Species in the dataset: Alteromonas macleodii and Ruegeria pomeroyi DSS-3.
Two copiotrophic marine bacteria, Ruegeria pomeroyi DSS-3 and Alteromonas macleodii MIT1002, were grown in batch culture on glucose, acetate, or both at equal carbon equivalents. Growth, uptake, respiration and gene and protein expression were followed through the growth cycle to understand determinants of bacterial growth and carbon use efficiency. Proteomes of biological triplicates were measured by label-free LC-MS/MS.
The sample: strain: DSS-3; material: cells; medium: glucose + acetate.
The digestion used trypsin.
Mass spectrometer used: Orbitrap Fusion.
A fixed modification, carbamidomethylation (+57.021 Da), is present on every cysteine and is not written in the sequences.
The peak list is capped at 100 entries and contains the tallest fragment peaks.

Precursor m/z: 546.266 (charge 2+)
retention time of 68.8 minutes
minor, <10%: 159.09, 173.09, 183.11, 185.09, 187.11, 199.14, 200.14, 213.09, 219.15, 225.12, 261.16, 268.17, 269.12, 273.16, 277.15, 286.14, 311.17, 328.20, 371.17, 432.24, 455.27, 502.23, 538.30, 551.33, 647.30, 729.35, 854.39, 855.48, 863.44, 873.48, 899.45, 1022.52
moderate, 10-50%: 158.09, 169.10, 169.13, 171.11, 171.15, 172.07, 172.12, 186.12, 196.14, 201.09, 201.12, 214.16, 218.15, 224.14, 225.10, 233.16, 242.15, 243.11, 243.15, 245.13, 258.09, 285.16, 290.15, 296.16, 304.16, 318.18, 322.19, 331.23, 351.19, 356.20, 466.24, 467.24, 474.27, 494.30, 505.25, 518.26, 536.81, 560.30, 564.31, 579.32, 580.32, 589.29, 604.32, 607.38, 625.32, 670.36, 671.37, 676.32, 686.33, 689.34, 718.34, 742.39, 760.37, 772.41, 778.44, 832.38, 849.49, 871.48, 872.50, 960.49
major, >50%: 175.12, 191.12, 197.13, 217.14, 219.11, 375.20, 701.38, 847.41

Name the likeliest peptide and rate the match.
MLSAEQAWR
Certainty: 90%

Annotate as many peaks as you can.
y1 = 175.12 | y3 = 432.24 | y4 = 560.30 | y5 = 689.34 | y6 = 760.37 | y7 = 847.41 | y8 = 960.49 | b2 = 245.13 | y1-NH3 = 158.09 | a2 = 217.14 | imm. W = 159.09
Likely also present: QLAGNIYLAK (2+, m/z 545.82): y2 = 218.15 | b2 = 242.15 | y3 = 331.23 | y4 = 494.30 | y5 = 607.38 | y7 = 778.44